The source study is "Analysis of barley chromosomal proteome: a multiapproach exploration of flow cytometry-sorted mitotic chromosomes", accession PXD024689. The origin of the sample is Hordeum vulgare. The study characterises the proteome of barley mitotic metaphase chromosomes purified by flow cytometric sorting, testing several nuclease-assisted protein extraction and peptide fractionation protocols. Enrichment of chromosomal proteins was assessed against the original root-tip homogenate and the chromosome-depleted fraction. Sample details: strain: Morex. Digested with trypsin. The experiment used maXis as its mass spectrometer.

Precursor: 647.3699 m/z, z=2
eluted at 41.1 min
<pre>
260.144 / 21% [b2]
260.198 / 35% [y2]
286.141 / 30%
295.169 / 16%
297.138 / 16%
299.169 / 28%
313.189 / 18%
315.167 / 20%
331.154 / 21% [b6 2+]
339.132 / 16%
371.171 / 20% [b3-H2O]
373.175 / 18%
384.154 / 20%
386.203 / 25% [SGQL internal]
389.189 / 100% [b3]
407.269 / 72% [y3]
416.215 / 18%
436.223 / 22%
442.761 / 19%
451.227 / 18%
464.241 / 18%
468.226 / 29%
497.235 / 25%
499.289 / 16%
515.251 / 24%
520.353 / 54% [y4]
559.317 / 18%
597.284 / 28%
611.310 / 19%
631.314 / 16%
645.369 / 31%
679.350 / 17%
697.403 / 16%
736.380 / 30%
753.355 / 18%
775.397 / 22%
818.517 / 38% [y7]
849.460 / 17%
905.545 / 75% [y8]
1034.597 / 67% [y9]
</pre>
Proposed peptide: MKESGQLLFLK
Estimated confidence: firm, 99%
PTMs: none
Molecular formula: C59H100N14O16S
Theoretical neutral mass: 1292.7162 Da
Error: +7.0 ppm
Cleavages seen: 7 of 10
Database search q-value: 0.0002
Protein's organism: Hordeum vulgare